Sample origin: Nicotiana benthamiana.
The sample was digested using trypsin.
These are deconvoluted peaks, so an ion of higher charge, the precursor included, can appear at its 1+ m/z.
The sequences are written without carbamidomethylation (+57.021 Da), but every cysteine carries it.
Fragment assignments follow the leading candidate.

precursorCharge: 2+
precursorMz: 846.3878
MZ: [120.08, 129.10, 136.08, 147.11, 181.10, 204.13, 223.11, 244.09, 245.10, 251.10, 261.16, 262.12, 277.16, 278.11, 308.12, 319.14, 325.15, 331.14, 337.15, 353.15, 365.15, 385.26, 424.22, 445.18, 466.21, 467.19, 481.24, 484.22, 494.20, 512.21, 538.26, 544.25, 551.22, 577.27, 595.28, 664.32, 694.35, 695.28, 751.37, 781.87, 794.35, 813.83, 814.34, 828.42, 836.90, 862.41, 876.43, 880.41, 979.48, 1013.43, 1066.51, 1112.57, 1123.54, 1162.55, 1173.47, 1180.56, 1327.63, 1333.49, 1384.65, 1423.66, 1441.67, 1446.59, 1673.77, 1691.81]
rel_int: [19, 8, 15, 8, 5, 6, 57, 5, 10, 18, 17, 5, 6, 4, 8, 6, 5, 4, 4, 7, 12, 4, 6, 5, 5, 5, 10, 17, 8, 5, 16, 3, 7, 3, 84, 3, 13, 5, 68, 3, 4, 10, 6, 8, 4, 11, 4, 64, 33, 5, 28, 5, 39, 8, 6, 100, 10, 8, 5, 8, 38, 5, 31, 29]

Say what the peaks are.
  120.08 imm F
  129.10 y(1)-18
  136.08 imm Y
  147.11 y(1)
  204.13 y(2)
  223.11 a(2)
  251.10 b(2)
  261.16 y(3)
  262.12 int GGF
  278.11 int YGG
  308.12 b(3)
  319.14 int GGFG
  337.15 a(4)
  365.15 b(4)
  424.22 y(4)
  481.24 y(5)
  484.22 a(5)
  494.20 b(5)-18
  512.21 b(5)
  538.26 y(6)
  551.22 b(6)-18
  595.28 y(7)
  664.32 y(15)(2+)
  694.35 y(8)
  695.28 b(8)-18
  751.37 y(9)
  794.35 b(9)-18
  862.41 y(10)-18
  880.41 y(10)
  979.48 y(11)
  1066.51 y(12)
  1123.54 y(13)
  1162.55 y(14)-18
  1180.56 y(14)
  1327.63 y(15)
  1384.65 y(16)
  1423.66 y(17)-18
  1441.67 y(17)

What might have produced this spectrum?
SYGGFGGSVEGVGGGYGGK - secure, 99%

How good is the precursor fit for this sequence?
Since the calculated m/z is 846.3866, the error works out to +1.4 ppm.

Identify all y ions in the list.
y1, y2, y3, y4, y5, y6, y7, y8, y9, y10, y11, y12, y13, y14, y15, y16 and y17.